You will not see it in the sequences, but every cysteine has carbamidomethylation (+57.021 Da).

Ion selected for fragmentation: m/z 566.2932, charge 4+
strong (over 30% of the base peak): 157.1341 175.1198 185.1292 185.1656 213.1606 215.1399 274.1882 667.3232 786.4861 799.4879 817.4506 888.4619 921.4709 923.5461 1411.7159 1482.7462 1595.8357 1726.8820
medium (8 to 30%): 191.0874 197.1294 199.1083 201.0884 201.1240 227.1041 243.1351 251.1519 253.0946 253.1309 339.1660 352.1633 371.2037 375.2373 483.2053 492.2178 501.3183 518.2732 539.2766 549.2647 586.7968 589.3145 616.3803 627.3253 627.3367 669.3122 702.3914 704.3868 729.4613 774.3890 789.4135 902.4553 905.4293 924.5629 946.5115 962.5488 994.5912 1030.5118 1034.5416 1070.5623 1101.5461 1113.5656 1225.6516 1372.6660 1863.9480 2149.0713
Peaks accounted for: y1 = 175.1198, y3 = 375.2373, y6 = 616.3803, y7 = 729.4613, y8 = 786.4861, y9 = 923.5461, y10 = 994.5912, y12 = 1225.6516, y14 = 1411.7159, y15 = 1482.7462, y16 = 1595.8357, y17 = 1726.8820, y18 = 1863.9480, y21 = 2149.0713, b2 = 185.1292, b6 = 667.3232, y16-H2O++ = 789.4135, y20-H2O++ = 1030.5118, b5-H2O = 518.2732, a2 = 157.1341, internal SL = 201.1240, internal DH = 253.0946, internal VDH = 352.1633, internal VDHM = 483.2053
Peptide: LAVDHMIAGECAAHGLAAVSLR, probability 99%
Precursor mass error: +1.2 ppm | Intensity explained: 47% | Bonds covered: 15 of 21 | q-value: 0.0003 | From protein: UDP-glucose 4-epimerase (galE2, A0ABY3Z6C1) | Protein positions: 144-165 | Neutral mass: 2261.144 Da

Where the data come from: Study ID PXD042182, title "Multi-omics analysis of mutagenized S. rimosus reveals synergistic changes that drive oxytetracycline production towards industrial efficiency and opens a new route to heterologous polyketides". Species of origin: Streptomyces rimosus subsp. rimosus. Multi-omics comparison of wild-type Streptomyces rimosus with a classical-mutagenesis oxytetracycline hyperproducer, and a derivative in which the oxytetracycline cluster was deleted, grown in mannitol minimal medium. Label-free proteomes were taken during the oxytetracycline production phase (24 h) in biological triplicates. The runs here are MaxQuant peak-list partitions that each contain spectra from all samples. Recorded for this sample: material: cells. The digesting enzyme was trypsin. Mass spectrometer: Q Exactive HF. These are deconvoluted peaks, so an ion of higher charge, the precursor included, can appear at its 1+ m/z.